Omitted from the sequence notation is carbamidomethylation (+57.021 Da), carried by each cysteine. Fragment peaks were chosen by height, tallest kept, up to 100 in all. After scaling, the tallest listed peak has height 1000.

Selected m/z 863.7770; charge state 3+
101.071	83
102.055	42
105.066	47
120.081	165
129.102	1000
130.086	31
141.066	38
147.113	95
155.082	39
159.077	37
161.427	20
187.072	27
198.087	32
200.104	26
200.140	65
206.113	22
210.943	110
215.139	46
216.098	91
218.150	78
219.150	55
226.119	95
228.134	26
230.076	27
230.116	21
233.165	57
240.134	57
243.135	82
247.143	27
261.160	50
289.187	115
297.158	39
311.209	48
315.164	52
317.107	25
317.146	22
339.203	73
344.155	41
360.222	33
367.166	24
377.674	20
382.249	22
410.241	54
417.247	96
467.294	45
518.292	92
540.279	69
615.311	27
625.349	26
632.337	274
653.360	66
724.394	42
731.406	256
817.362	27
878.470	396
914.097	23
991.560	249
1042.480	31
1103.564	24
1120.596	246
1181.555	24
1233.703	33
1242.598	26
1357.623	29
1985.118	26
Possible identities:
1. GEKPGAIASQTSDNLELFVNTGAAAK (firm)
Mods: none | Theoretical neutral mass: 2588.3082 Da | Precursor mass error: +0.4 ppm | Protein match: ABC transporter substrate-binding protein (H16_A1399, Q0KBT6) | Protein's organism: Cupriavidus necator
Assignments: 101.071 [immonium Q]; 102.055 [immonium E]; 120.081 [immonium F]; 129.102 [y1-H2O]; 130.086 [y1-NH3]; 147.113 [y1]; 155.082 [int(PG)]; 159.077 [a2]; 187.072 [b2]; 198.087 [int(SQ-H2O)]; 200.104 [int(GAA)]; 200.140 [y2-H2O]; 215.139 [int(LE-CO)]; 216.098 [int(SQ)]; 218.150 [y2]; 219.150 [int(FV-CO)]; 226.119 [b5-H2O²⁺]; 228.134 [int(NL)]; 230.076 [int(DN)]; 230.116 [int(QT)]; 233.165 [int(LF-CO)]; 243.135 [int(LE)]; 247.143 [int(FV)]; 261.160 [int(LF)]; 289.187 [y3]; 297.158 [b3-H2O]; 315.164 [b3]; 317.107 [int(SDN)]; 317.146 [int(SQT)]; 339.203 [int(PGAI)]; 344.155 [int(NTGA)]; 360.222 [y4]; 410.241 [int(PGAIA)]; 417.247 [y5]; 518.292 [y6]; 540.279 [b6]; 615.311 [y7-NH3]; 632.337 [y7]; 653.360 [b7]; 724.394 [b8]; 731.406 [y8]; 878.470 [y9]; 991.560 [y10]; 1103.564 [y11-NH3]; 1120.596 [y11]; 1233.703 [y12]; 1242.598 [b13]

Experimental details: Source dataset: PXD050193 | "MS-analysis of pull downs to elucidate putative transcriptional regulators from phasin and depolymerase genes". Sample organism: Cupriavidus necator H16. Recorded for this sample: strain: Re2058/pCB113 (derived from H16); material: promoter pull-down eluate from crude protein extract; medium: mineral salts medium with canola oil and urea; treatment: promoter DNA pull-down. The digesting enzyme was trypsin. These spectra were measured on Q Exactive HF. Note that fragments of known charge are reported as if singly charged.